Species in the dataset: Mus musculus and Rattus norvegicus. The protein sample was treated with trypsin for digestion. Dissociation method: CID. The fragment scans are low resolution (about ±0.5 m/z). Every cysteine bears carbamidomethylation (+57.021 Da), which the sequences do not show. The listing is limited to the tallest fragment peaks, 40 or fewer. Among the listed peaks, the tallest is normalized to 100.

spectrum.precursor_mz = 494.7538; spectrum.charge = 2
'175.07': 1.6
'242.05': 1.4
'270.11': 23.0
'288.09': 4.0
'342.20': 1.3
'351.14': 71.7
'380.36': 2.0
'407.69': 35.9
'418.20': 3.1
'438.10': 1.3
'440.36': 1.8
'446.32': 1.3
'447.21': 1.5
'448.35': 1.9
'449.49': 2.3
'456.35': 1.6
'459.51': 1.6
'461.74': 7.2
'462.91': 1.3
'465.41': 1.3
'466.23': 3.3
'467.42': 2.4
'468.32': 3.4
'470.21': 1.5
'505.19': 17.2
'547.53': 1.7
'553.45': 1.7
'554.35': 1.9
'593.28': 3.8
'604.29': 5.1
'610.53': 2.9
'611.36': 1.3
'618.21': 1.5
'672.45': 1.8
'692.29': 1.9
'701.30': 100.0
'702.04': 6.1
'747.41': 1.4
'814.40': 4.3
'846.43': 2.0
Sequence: SSLPVSNER - high
Modifications: none; Calculated mass: 987.4985 Da; Backbone bonds with an ion: 5 of 8; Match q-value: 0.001
Peaks accounted for: 270.11 -> b(3)-H2O, 288.09 -> b(3), 351.14 -> y(6) 2+, 407.69 -> y(7) 2+, 418.20 -> y(3), 466.23 -> b(5)-H2O, 505.19 -> y(4), 604.29 -> y(5), 701.30 -> y(6)